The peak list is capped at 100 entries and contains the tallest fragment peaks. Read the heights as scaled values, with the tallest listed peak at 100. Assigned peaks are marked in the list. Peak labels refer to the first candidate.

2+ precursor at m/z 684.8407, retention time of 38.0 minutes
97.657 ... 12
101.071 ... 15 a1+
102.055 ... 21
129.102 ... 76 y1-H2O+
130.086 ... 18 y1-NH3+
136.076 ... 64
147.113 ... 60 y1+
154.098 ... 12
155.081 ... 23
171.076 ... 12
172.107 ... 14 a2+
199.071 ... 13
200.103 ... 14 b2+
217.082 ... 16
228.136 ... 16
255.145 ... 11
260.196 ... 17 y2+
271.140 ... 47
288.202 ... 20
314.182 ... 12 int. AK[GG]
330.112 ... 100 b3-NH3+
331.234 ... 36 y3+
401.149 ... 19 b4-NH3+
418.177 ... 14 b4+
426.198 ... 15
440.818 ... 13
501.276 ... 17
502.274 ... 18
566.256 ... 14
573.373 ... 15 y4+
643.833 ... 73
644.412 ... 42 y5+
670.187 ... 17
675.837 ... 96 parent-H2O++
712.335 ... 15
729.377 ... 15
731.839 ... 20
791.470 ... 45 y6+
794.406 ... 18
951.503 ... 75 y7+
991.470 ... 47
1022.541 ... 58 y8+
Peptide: QAM[Oxidation]AC[Carbamidomethyl]FAK[GG]ALK - 99%
Mods: oxidation on M3, carbamidomethylation on C5 and a diglycine remnant of ubiquitin on K8 | Monoisotopic mass: 1367.6690 Da | Share of listed intensity explained: 57% | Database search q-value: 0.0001 | Protein match: Antiviral innate immune response effector IFIT1 (Ifit1, Q64282) | Residues: 156-166 | Species: Mus musculus | Observed mass: 1367.667 Da

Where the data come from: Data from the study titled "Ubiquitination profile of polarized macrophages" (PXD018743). Origin (species): Mus musculus. The sample: material: macrophages; treatment: lipopolysaccharide; extract: K-ε-GG ubiquitin remnant peptide enrichment. Digested with trypsin. Fragmentation by HCD; spectra measured on Q Exactive.